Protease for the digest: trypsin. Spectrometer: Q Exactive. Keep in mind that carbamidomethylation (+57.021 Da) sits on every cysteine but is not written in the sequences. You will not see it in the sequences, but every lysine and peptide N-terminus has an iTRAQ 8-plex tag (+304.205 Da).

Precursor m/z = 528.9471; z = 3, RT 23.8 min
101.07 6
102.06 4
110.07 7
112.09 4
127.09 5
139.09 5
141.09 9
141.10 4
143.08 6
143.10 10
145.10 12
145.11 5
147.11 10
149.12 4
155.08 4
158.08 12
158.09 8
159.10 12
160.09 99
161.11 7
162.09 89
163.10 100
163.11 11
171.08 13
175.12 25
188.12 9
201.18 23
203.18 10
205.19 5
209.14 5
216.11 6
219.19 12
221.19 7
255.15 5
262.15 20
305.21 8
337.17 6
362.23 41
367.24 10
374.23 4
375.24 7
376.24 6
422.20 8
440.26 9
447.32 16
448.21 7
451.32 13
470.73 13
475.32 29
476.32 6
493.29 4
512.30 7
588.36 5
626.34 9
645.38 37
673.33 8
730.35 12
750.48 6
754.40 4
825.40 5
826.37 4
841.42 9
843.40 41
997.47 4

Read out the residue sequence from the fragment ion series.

Taking the precursor at m/z 528.9471 with its charge of 3+, we get a neutral mass of 1583.819 Da.

The y ladder begins at 19.018 (water plus a proton) and is read from the C-terminus:
y1 175.12: +156.10 = R
y2 262.15: +87.03 = S
y? 448.21: +186.06 = a gap consistent with W, or A + D, or E + G
y? 673.33: +225.12 = a gap consistent with P + Q
y? 730.35: +57.02 = G
y? 843.40: +113.05 = P(+15.99)
y? 997.47: +154.07 = a gap consistent with G + P
Final y -> MH+: 587.36 = a gap consistent with P + W, after taking off the terminal +304.21

b series, read from the N-terminus, beginning at a proton (1.007):
b1 362.23: +361.22 = G with the terminal +304.21
b2 475.32: +113.09 = L/I
b3 588.36: +113.04 = P(+15.99)
b4 645.38: +57.02 = G

Given the precursor mass, the b ion at 645.38 and the y ion at 843.40 break bonds that are 97.05 apart: P

These singly charged ions give only part of the sequence: GLP[Oxidation]GPP[Oxidation]G<gap 225.12><gap 186.06>SR. L is written for L/I.

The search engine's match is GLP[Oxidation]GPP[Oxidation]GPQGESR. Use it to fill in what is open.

PQ accounts for the 225.12 gap (calc. 225.111).
GE accounts for the 186.06 gap (calc. 186.064).
Peptide mass: 1583.821 Da (calculated).

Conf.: strong
Peak assignments: [(843.40, "y8"), (362.23, "b1"), (645.38, "b4"), (475.32, "b2"), (175.12, "y1"), (262.15, "y2"), (447.32, "a2"), (470.73, "y9^2"), (730.35, "y7"), (158.09, "y1-NH3"), (422.20, "y8^2"), (673.33, "y6"), (448.21, "y4"), (337.17, "y6^2"), (101.07, "Q immonium"), (825.40, "y8-H2O"), (588.36, "b3"), (112.09, "R-NH3 immonium"), (102.06, "E immonium"), (997.47, "y10"), (826.37, "y8-NH3")]